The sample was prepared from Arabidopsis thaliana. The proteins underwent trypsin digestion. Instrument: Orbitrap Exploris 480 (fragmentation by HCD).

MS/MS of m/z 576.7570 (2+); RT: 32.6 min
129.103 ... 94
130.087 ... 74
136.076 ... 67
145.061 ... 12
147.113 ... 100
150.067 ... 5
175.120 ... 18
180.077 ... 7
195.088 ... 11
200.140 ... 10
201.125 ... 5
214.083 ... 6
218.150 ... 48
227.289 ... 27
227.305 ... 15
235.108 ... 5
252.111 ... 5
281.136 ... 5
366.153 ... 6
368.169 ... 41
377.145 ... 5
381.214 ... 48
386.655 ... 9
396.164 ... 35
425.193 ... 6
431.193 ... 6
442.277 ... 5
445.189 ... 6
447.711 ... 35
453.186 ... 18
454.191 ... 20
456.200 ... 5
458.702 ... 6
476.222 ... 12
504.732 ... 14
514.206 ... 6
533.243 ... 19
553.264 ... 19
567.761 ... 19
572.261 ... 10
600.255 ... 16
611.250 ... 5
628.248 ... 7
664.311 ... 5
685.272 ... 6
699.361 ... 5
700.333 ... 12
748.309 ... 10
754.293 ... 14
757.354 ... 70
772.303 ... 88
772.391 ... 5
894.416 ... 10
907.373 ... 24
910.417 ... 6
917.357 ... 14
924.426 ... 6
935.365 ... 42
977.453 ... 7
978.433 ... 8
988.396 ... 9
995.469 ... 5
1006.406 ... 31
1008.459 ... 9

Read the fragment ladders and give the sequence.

With m/z 576.7570 and charge 2+, the precursor has a neutral mass of 1151.499 Da.

y ladder (C-terminus first), start = water + proton (19.018):
y1 147.113: +128.095 = K
y2 218.150: +71.037 = A
y3 381.214: +163.064 = Y
y5 553.264: +172.050 = possibly D + G
y6 700.333: +147.069 = F
y7 757.354: +57.021 = G
y8 894.416: +137.062 = H
y? 1008.459: +114.043 = a mass that would fit N, or G + G
MH+ minus the last y ion: 144.05 = possibly G + S

From the N-terminus, the b series, with one proton (1.007) as its origin:
b2 145.061: +144.054 = possibly G + S
b? 396.164: +251.103 = possibly H + N
b? 453.186: +57.022 = G
b? 600.255: +147.069 = F
b? 772.303: +172.048 = possibly D + G
b? 935.365: +163.062 = Y
b? 1006.406: +71.041 = A
MH+ minus water minus the last b ion: 128.09 = K

What the steps support is {144.054}{114.043}HGF{172.048}YAK; they leave the rest open.

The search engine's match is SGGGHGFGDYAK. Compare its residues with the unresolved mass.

SG accounts for the 144.054 gap (calc. 144.053).
GG accounts for the 114.043 gap (calc. 114.043).
GD accounts for the 172.048 gap (calc. 172.048).
The whole peptide comes to 1151.500 Da, against 1151.499 measured.

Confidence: 99%
Fragment matches: 147.113: y1, 218.150: y2, 381.214: y3, 553.264: y5, 700.333: y6, 757.354: y7, 894.416: y8, 447.711: y8 2+, 476.222: y9 2+, 1008.459: y10, 504.732: y10 2+, 533.243: y11 2+, 145.061: b2, 396.164: b5, 453.186: b6, 600.255: b7, 772.303: b9, 386.655: b9 2+, 935.365: b10, 1006.406: b11, 129.103: y1-H2O, 130.087: y1-NH3, 200.140: y2-H2O, 201.125: y2-NH3, 754.293: b9-H2O, 917.357: b10-H2O, 988.396: b11-H2O, 368.169: a5, 425.193: a6, 572.261: a7, 907.373: a10, 195.088: internal GH, 235.108: internal YA, 252.111: internal GGH, 377.145: internal GFGD, 136.076: imm. Y